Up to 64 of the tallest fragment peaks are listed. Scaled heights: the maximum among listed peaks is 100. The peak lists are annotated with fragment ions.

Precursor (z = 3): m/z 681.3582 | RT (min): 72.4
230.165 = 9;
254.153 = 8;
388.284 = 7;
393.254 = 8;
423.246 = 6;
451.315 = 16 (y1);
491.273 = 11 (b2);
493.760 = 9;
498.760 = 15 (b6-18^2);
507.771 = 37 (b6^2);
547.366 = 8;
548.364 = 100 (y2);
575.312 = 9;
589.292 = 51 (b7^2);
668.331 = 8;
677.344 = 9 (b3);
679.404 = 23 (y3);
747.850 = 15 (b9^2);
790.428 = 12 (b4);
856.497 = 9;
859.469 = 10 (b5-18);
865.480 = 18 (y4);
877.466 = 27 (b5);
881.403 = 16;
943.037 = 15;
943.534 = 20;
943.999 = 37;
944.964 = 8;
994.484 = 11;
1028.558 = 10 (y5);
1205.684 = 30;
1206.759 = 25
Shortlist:
1. (+304.21)-ADWLSHYWMPK(+304.21) (0.99)
Modified residues: a TMTpro tag on the N-terminus and a TMTpro tag on K11; Elemental formula: C85[13C]14H142N18[15N]4O22S; Monoisotopic mass: 2041.0741 Da; Precursor error: -10.4 ppm; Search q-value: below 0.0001; Protein match: Asparagine synthetase [glutamine-hydrolyzing] (ASNS, P08243); Position in protein: 530-540; Organism: Homo sapiens; Observed mass: 2041.053 Da; Order not shown by the fragments: A1-D2

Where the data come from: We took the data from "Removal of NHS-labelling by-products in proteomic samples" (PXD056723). Species in the dataset: Homo sapiens and Bos taurus. Sample conditions: strain: Expi293; material: cell line tryptic peptides; treatment: Tris quench. Digestion of the proteins employed trypsin. Data were collected with HCD fragmentation on Orbitrap Ascend.